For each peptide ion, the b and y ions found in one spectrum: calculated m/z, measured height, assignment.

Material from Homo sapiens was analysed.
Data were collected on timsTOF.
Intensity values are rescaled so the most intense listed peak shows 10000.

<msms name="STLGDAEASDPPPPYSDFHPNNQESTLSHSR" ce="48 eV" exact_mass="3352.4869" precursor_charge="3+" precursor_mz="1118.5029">
<MZ>474.219 545.257 674.299 745.336 832.368 947.395 1098.479 1155.530 1204.057 1526.669</MZ>
<I>6104 6621 10000 8311 1559 8960 7012 7271 6494 6235</I>
<ion>"b5" "b6" "b7" "b8" "b9" "b10" "b21²⁺" "y20²⁺" "y21²⁺" "y28²⁺"</ion>
</msms>

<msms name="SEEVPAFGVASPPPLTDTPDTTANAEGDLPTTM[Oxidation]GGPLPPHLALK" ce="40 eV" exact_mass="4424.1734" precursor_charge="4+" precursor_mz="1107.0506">
<MZ>346.124 445.193 613.283 760.351 916.441 987.478 1074.510 1108.573 1268.616</MZ>
<I>10000 5392 7639 6181 5055 5507 8537 9775 3482</I>
<ion>"b3" "b4" "b6" "b7" "b9" "b10" "b11" "y22²⁺" "b13"</ion>
</msms>

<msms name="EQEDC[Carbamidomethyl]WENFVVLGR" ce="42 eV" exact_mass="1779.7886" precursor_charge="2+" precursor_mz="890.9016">
<MZ>232.140 258.108 345.224 444.293 543.361 662.209 690.430 804.473 848.288 933.515 1119.595 1279.625 1337.510</MZ>
<I>8877 8164 8672 10000 8267 4695 9692 7144 3674 5815 8472 2142 7246</I>
<ion>"y2" "b2" "y3" "y4" "y5" "b5" "y6" "y7" "b6" "y8" "y9" "y10" "b10"</ion>
</msms>

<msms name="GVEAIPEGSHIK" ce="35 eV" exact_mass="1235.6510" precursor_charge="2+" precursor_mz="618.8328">
<MZ>286.140 357.177 397.256 470.261 541.309 670.352 767.405 880.489 951.526 1080.568</MZ>
<I>2140 2805 1771 2656 2399 2510 10000 2656 4207 369</I>
<ion>"b3" "b4" "y3" "b5" "y5" "y6" "y7" "y8" "y9" "y10"</ion>
</msms>

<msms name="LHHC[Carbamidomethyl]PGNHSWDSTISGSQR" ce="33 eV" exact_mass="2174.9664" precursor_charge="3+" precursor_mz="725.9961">
<MZ>251.150 477.212 534.263 548.240 671.281 680.816 714.797 814.874 835.427 950.454 963.419 1136.533</MZ>
<I>5918 10000 4160 4241 8398 2959 6880 4080 5200 3040 4319 3359</I>
<ion>"b2" "b8²⁺" "y5" "b4" "b11²⁺" "y12²⁺" "b12²⁺" "y15²⁺" "y8" "y9" "y17²⁺" "y10"</ion>
</msms>

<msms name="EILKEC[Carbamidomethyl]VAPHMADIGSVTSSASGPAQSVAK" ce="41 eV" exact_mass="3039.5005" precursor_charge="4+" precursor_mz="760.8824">
<MZ>218.150 317.218 350.703 356.218 404.250 484.313 532.309 589.305 603.346 613.356 654.826 690.344 700.399 747.858 757.420 773.386 804.400 832.910 844.452 872.455 876.426 915.489 925.961 943.492 976.484 1002.521 1089.553</MZ>
<I>6958 5146 5869 5000 2681 3767 1812 3044 6016 2898 10000 6450 5146 3767 5942 3406 4131 8843 6089 2246 5073 6885 8115 5361 4639 5361 6523</I>
<ion>"y2" "y3" "y7²⁺" "b3" "y4" "b4" "y5" "b10²⁺" "y6" "b5" "b11²⁺" "b12²⁺" "y7" "b13²⁺" "y8" "b6" "b14²⁺" "b15²⁺" "y9" "b7" "b16²⁺" "y10" "b17²⁺" "b8" "b18²⁺" "y11" "y12"</ion>
</msms>

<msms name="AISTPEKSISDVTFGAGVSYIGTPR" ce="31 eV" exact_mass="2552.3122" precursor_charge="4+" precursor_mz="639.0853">
<MZ>599.304 665.348 712.880 770.394 802.912 913.968 1141.587</MZ>
<I>7144 7646 6304 8149 10000 5967 5713</I>
<ion>"b6" "b13²⁺" "y14²⁺" "y15²⁺" "b16²⁺" "y18²⁺" "y22²⁺"</ion>
</msms>

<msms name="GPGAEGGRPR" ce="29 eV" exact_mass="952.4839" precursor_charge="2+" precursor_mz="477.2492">
<MZ>412.183 542.316 671.358 682.327 742.395 779.379 799.417</MZ>
<I>10000 2454 417 3193 1991 2778 2871</I>
<ion>"b5" "y5" "y6" "b8" "y7" "b9" "y8"</ion>
</msms>

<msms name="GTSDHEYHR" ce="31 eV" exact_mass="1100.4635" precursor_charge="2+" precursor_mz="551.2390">
<MZ>312.178 475.241 498.194 627.237 741.343</MZ>
<I>10000 2761 952 2666 4951</I>
<ion>"y2" "y3" "b5" "b6" "y5"</ion>
</msms>